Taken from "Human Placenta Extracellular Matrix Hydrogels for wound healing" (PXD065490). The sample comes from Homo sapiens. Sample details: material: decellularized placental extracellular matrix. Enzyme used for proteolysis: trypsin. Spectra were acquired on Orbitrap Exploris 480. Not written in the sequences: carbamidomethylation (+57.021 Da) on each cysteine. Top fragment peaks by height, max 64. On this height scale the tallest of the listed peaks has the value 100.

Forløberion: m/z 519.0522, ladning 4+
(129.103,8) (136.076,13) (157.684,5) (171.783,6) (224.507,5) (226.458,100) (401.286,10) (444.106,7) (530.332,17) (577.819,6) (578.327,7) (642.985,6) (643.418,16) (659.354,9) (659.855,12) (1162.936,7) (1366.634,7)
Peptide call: KDNVIRLWEYLLELLR 90%
Intensity explained: 35%
Cleavages seen: 5 of 15
Organism: Homo sapiens
Precursor neutral mass: 2072.180 Da
Stretches of unproven order: K1-E9, L14-R16
Fragment assignments: 401.286 (y3); 530.332 (y4); 643.418 (y5); 577.819 (b9^2); 659.354 (b10^2); 136.076 (imm(Y)); 659.855 (b10^2 iso1)